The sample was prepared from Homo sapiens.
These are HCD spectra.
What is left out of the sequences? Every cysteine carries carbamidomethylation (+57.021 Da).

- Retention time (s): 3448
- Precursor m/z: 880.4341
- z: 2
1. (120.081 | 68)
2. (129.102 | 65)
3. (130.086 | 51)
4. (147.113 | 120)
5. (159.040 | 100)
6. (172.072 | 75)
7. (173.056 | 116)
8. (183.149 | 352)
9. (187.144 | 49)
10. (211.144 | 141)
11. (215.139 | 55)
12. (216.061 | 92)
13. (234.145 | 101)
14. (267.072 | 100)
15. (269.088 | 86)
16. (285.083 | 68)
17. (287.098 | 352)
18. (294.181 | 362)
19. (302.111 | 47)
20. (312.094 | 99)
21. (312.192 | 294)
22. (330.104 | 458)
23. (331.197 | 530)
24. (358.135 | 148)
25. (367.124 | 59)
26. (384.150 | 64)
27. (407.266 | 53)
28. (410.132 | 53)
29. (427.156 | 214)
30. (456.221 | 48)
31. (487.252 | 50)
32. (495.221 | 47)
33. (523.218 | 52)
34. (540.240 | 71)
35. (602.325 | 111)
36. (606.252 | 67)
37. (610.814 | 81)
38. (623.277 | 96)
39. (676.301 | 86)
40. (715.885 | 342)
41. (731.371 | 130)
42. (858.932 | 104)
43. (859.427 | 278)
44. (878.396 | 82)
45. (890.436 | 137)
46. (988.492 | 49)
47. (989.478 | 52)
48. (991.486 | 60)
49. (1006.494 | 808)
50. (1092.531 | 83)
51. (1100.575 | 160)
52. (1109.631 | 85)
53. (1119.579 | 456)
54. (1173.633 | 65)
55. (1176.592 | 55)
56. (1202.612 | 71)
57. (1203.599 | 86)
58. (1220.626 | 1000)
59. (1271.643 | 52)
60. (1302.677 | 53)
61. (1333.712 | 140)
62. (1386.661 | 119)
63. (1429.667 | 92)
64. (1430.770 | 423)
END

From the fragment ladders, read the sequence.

Charge 2+ and m/z 880.4341 put the neutral mass of the precursor at 1758.854 Da.

Beginning at water plus a proton (19.018), read the y ions from the C-terminus:
y1 147.113: +128.095 = K
y2 234.145: +87.032 = S
y3 331.197: +97.052 = P
y5 602.325: +271.128 = a mass that would fit D + R
y6 731.371: +129.046 = E
y7 859.427: +128.056 = Q
y8 1006.494: +147.067 = F
y9 1119.579: +113.085 = L/I
y10 1220.626: +101.047 = T
y11 1333.712: +113.086 = L/I
y12 1430.770: +97.058 = P
MH+ minus the last y ion: 329.09 = residues left unassigned

Series: b; read from: N-terminus; start: a proton (1.007):
b1 159.040: +158.033 = N(+0.98) with the terminal +43.01
b2 216.061: +57.021 = G
b3 330.104: +114.043 = N
b4 427.156: +97.052 = P
b5 540.240: +113.084 = L/I
b 1429.667: +889.427 = residues left unassigned
The last b ion falls 312.18 short of MH+ minus water, which corresponds to possibly R + R

These steps get as far as (+43.01)-N(+0.98)GNPLTLFQE[271.128]PSK, leaving the gaps open. I and L are not distinguished.

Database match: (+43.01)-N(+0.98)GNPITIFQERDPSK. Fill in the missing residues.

RD weighs 271.128, for the gap of 271.128.
Its calculated mass is 1758.854 Da, and the precursor gives 1758.854.

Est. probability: 98%
Peak identities: y1 = 147.113, y2 = 234.145, y3 = 331.197, y5 = 602.325, y6 = 731.371, y7 = 859.427, y8 = 1006.494, y9 = 1119.579, y10 = 1220.626, y10++ = 610.814, y11 = 1333.712, y12 = 1430.770, y12++ = 715.885, b1 = 159.040, b2 = 216.061, b3 = 330.104, b4 = 427.156, b5 = 540.240, b12 = 1429.667, y1-H2O = 129.102, y1-NH3 = 130.086, y8-H2O = 988.492, y10-H2O = 1202.612, y10-NH3 = 1203.599, b3-H2O = 312.094, b4-NH3 = 410.132, b5-NH3 = 523.218, b6-H2O = 623.277, a3 = 302.111, internal-GN = 172.072, internal-PI-CO = 183.149, internal-IT-CO = 187.144, internal-PI = 211.144, internal-IT = 215.139, internal-PIT-H2O = 294.181, internal-PIT = 312.192, internal-RDPS = 456.221, F immonium = 120.081